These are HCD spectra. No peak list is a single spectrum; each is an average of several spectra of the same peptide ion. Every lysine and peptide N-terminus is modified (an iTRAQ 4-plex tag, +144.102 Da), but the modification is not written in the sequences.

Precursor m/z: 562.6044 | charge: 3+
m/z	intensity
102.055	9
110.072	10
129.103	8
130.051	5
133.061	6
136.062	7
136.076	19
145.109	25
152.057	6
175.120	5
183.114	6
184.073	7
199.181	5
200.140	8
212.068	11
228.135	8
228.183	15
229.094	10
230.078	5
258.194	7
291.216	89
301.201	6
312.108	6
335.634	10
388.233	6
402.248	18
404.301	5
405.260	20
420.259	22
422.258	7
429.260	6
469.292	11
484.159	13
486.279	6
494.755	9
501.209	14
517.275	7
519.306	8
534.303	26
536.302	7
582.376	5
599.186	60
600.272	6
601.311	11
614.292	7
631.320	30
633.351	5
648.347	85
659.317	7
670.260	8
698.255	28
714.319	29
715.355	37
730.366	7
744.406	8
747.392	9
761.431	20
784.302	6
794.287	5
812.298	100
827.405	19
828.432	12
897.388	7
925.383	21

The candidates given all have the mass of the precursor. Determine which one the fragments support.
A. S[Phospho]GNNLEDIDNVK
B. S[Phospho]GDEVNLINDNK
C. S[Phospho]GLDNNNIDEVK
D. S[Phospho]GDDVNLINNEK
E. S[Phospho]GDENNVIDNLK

Best fit: D
b and y ion matches: 3 for A, 6 for B, 4 for C, 11 for D and 6 for E.

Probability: 0.99
Explained peaks:
291.216,y1
420.259,y2
534.303,y3
648.347,y4
761.431,y5
312.108,b1
484.159,b3
599.186,b4
698.255,b5
812.298,b6
925.383,b7
402.248,y2-H2O
517.275,y3-NH3
631.320,y4-NH3
744.406,y5-NH3
501.209,b4-H3PO4
600.272,b5-H3PO4
714.319,b6-H3PO4
794.287,b6-H2O
827.405,b7-H3PO4
670.260,a5
784.302,a6
897.388,a7
200.140,internal NL-CO
228.135,internal NL
229.094,internal NN
102.055,immonium E
145.109,tag ion